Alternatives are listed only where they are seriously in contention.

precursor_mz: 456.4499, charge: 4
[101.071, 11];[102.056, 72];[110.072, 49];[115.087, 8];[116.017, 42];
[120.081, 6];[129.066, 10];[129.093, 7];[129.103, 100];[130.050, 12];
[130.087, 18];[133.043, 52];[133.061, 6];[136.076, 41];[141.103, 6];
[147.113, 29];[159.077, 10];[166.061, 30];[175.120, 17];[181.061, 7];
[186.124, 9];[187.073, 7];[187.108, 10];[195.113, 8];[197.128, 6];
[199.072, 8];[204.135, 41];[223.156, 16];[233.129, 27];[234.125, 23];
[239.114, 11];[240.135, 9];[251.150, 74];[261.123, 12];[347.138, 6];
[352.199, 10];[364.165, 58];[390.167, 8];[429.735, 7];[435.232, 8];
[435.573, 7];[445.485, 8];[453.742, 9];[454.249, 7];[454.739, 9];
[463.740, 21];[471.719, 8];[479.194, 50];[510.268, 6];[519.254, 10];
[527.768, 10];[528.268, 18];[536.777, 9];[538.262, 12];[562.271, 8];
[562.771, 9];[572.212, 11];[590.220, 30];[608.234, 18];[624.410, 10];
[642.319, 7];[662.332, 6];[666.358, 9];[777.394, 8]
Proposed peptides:
- IHTGEKPYEC[Carbamidomethyl]EDC[Carbamidomethyl]GK	strong
- IHTGEKPYEC[Carbamidomethyl]DEC[Carbamidomethyl]GK	very weak
Different peptides fit this precursor.
PTMs: carbamidomethylation on C10 and carbamidomethylation on C13
Formula: C75H115N21O28S2
Matched intensity: 69%
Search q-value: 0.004
Fragment ions (first sequence): y1 +K 147.11 | y2 +G 204.14 | y3 +C[Carbamidomethyl] 364.17 | y4 +D 479.19 | y5 +E 608.23 | b2 +IH 251.15 | b3 +T 352.20 | b5 +GE 538.26 | b6 +K 666.36 | b8^2 +PY 463.74 | y1-18 129.10 | y1-17 130.09 | y2-18 186.12 | y2-17 187.11 | y3-17 347.14 | y5-18 590.22 | b8-18^2 454.74 | b9-18^2 519.25 | a2 223.16 | a5 510.27 | internal TG 159.08 | internal GE 187.07 | internal PY-28 233.13 | internal HT 239.11 | internal PY 261.12 | internal PYE 390.17 | imm. E 102.06 | imm. H 110.07 | imm. C(cam) 133.04 | imm. Y 136.08

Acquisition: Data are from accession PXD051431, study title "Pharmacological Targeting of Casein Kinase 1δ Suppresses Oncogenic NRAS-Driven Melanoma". Sample species: Homo sapiens. The sample: strain: SK-MEL-103; material: cells; treatment: bait: empty vector (FLAG-S); extract: tandem affinity purification (anti-FLAG then S-protein). Proteins were proteolysed with trypsin. The peptide ions were fragmented by HCD; the mass spectrometer was Q Exactive.